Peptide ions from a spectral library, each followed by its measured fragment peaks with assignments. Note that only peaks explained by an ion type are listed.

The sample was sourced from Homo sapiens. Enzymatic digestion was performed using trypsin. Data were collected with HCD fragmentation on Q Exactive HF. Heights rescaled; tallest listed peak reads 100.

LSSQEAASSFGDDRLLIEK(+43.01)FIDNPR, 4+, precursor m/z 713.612
201.123	15	b2
216.097	15	int(SQ)
255.144	13	y2-NH3
270.144	5	b3-H2O
272.171	24	y2
329.146	5	int(QEA)
345.139	9	int(SQE)
369.188	7	y3-NH3
386.213	57	y3
432.171	6	int(SSQE)
501.240	92	y4
545.255	11	b5
614.324	95	y5
616.288	11	b6
687.330	9	b7
761.392	100	y6
782.863	10	b15++
827.947	6	y13-NH3++
839.400	5	b16++
839.908	6	b16++ 13C
913.972	22	y15-NH3++
922.483	16	y15++
932.493	6	y7
960.471	6	b18++
987.505	9	y16-NH3++
988.009	12	y16-NH3++ 13C
996.018	6	y16++
996.520	9	y16++ 13C
1044.511	13	y8-NH3
1061.543	11	y8
1074.539	8	y18-NH3++
1233.611	8	b22++
Reliability: 90%

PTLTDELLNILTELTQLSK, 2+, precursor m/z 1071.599
171.113	27	a2
181.097	50	b2-H2O
199.108	48	b2
215.139	16	int(TL)
234.145	33	y2
294.181	48	b3-H2O
312.192	24	b3
346.125	15	int(TDE)
347.229	27	y3
395.228	23	b4-H2O
413.237	21	b4
459.208	25	int(LTDE)
475.287	13	y4
510.256	14	b5-H2O
528.266	49	b5
576.334	45	y5
639.298	31	b6-H2O
657.309	47	b6
689.419	29	y6
742.399	25	a7
752.381	33	b7-H2O
770.392	39	b7
818.461	25	y7
865.462	15	b8-H2O
883.475	21	b8
919.508	62	y8
979.506	11	b9-H2O
997.517	29	b9
1032.593	100	y9
1110.606	23	b10
1145.678	43	y10
1259.719	78	y11
1260.721	86	y11 13C
1372.805	84	y12
1485.891	35	y13
1614.927	12	y14
1729.945	16	y15
1831.006	22	y16
1832.006	30	y16 13C
Reliability: 99%